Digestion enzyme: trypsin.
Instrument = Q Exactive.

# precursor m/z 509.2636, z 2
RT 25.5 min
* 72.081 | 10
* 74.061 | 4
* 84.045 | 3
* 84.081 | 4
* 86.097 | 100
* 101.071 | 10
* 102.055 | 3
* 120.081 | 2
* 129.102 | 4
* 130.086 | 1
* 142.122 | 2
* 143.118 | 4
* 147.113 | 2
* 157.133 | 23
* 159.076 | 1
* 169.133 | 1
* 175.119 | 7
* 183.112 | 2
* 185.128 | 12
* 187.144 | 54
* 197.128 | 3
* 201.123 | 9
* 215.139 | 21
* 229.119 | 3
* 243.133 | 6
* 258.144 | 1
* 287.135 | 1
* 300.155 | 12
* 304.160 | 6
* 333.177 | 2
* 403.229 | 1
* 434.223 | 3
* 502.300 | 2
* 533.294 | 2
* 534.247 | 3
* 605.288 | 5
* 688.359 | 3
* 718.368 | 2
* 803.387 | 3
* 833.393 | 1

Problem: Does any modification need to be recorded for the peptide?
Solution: Modifications to report: none.

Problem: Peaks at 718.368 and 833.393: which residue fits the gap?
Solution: Observed difference: 115.025. Matching residue: aspartate (D). Residue mass: 115.027.

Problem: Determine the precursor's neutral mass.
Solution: The expression (m/z − 1.00728) × 2 evaluates to 1016.513 Da.

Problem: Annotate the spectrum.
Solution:
mz,ion
175.119,y1
304.160,y2
534.247,y4
605.288,y5
718.368,y6
833.393,y7
185.128,b2
300.155,b3
287.135,y2-NH3
157.133,a2
201.123,internal-DL-CO
229.119,internal-DL
74.061,imm T
84.045,imm E-H2O
86.097,imm L/I
102.055,imm E

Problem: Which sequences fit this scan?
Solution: {"LADLATEER": "95%"}
Probably mixed in: TLDGEVVER (2+, m/z 509.26): b2 215.139, y3 403.229, y4 502.300, y6 688.359, y7 803.387